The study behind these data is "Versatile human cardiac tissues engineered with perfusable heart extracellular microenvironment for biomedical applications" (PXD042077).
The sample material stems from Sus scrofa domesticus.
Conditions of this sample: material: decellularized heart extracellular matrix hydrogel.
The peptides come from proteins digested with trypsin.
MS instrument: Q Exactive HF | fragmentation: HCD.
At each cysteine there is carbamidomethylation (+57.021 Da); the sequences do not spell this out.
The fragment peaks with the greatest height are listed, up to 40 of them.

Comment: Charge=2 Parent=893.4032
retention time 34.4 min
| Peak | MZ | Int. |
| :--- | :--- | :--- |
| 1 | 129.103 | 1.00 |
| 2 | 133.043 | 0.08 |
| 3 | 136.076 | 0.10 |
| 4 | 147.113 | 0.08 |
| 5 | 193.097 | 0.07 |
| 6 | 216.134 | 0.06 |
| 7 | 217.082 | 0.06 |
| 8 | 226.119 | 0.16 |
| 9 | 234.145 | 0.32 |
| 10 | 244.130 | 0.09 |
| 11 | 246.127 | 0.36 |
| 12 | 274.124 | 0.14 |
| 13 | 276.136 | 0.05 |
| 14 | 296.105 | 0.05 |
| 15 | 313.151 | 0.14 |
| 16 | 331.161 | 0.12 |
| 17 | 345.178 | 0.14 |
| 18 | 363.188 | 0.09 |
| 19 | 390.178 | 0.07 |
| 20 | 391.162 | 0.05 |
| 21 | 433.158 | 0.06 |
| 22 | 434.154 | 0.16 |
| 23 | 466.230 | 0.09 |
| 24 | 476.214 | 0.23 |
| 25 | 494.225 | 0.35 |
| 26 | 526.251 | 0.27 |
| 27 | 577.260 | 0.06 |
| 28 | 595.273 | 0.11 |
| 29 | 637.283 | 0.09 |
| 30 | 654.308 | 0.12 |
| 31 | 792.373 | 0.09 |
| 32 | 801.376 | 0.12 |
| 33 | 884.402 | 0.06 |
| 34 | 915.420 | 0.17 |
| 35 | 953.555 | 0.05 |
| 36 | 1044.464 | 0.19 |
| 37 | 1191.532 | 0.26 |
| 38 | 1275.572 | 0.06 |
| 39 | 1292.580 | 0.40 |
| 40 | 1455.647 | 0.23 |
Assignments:
147.113 y1
234.145 y2
363.188 y3
526.251 y4
654.308 y5
801.376 y6
915.420 y7
1044.464 y8
1191.532 y9
1292.580 y10
1455.647 y11
792.373 y12^2
331.161 b3
494.225 b4
595.273 b5
129.103 y1-H2O
216.134 y2-H2O
345.178 y3-H2O
637.283 y5-NH3
313.151 b3-H2O
476.214 b4-H2O
577.260 b5-H2O
466.230 a4
884.402 precursor-H2O^2
217.082 internal ES
244.130 internal DK
276.136 internal FQ
390.178 internal NFQ
391.162 internal FEN
136.076 Imm-Y
ID: SDKYTFENFQYESK (high)
Modified residues: none; Explained intensity: 82%; Backbone bonds with an ion: 12 of 13; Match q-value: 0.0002; Order taken from the database: S1-D2